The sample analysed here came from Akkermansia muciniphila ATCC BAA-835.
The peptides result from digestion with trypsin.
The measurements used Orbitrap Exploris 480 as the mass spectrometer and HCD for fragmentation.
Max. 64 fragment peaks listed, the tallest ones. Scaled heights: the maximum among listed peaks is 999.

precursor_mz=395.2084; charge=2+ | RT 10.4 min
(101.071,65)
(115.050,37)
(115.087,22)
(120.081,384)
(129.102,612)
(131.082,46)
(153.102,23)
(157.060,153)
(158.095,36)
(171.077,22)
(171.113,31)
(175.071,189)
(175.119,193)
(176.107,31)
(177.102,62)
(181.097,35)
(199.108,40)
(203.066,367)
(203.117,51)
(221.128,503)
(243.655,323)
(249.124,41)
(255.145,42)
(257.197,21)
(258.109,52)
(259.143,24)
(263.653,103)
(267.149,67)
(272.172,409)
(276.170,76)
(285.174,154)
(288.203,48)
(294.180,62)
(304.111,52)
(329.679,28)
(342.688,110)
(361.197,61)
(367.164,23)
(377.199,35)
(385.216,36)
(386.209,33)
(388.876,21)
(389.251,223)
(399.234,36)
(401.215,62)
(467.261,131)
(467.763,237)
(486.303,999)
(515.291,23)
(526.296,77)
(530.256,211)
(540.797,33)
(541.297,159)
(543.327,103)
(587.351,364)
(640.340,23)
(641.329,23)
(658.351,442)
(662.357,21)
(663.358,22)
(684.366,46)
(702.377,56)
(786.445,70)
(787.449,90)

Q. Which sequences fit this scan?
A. SDTPTIR
Confidence: firm, 99%

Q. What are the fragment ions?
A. 486.303 = y4 | 203.066 = b2 | 587.351 = y5 | 243.655 = y4++ | 389.251 = y3 | 175.119 = y1 | 175.071 = a2 | 285.174 = y5-H2O++ | 342.688 = y6-H2O++ | 294.180 = y5++ | 702.377 = y6 | 304.111 = b3 | 288.203 = y2 | 684.366 = y6-H2O | 158.095 = y1-NH3

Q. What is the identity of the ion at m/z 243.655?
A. The m/z 243.655 peak is y4++, meaning the last 4 residues (PTIR), charge 2+.

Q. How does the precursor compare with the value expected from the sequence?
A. Calculated m/z 395.2087 implies an error of -0.7 ppm.

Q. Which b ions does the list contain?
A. b2 and b3.